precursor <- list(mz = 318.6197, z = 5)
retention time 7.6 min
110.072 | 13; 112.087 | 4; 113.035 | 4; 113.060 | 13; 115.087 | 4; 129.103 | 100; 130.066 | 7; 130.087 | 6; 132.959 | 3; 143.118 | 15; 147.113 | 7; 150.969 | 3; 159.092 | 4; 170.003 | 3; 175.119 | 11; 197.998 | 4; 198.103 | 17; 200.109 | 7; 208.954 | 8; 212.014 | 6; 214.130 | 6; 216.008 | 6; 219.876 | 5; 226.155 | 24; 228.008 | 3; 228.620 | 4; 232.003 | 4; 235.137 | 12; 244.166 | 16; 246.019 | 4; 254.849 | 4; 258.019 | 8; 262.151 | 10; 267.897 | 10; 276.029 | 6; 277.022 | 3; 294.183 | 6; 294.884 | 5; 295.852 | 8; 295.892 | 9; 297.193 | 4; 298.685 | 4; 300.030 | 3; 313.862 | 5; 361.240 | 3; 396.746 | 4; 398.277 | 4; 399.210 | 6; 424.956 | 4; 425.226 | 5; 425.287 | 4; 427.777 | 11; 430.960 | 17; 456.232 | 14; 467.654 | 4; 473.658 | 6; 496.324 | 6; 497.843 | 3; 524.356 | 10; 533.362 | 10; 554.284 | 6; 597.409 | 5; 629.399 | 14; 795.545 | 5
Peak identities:
147.11,y1 +K
244.17,y2 +P
795.55,y7
398.28,y7²⁺
497.84,y9²⁺ +AK
533.36,y10²⁺ +A
597.41,y11²⁺ +K
430.96,y12³⁺ +P
473.66,y13³⁺ +K
524.36,b5
129.10,y1-H2O
130.09,y1-NH3
226.16,y2-H2O
143.12,a2
Sequences that fit:
- AVKPKAAKPKVVKPK, very strong, 99%
Mass error: +4.3 ppm
Protein match: Histone H1.2 (H1-2, P16403)
Measured neutral mass: 1588.062 Da
Order not fixed by the main ion series: A1-V2, A7-K8, P9-K13

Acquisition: The sample material stems from Homo sapiens. Sample conditions: strain: HEK293; material: cells; fraction: 07. The digestion used trypsin. The fragmentation method was HCD.